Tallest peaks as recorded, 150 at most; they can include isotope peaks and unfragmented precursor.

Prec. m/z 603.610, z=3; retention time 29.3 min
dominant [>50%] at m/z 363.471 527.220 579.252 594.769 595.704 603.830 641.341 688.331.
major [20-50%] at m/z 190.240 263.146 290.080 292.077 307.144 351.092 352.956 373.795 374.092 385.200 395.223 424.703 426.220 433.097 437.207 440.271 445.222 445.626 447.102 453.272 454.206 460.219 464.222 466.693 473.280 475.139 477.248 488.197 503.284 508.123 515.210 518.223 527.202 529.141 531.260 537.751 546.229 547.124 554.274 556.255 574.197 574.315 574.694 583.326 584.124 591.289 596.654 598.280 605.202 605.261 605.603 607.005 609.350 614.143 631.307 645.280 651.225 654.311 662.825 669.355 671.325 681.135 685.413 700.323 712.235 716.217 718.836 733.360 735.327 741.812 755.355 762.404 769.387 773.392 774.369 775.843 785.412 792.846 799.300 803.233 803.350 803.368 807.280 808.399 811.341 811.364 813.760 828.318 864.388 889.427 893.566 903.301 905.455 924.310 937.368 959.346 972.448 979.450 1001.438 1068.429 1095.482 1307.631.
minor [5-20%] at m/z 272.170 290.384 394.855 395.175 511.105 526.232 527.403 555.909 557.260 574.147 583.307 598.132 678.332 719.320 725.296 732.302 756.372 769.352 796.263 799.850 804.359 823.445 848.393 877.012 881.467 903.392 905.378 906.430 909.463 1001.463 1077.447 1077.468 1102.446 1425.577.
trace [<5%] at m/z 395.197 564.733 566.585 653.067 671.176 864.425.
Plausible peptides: none found
Measured neutral mass: 1807.808 Da

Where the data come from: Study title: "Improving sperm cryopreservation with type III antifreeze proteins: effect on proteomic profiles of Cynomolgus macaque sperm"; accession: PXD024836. Conditions of this sample: organism: Macaca fascicularis; material: sperm. The digest was prepared with trypsin. Measured on timsTOF Pro.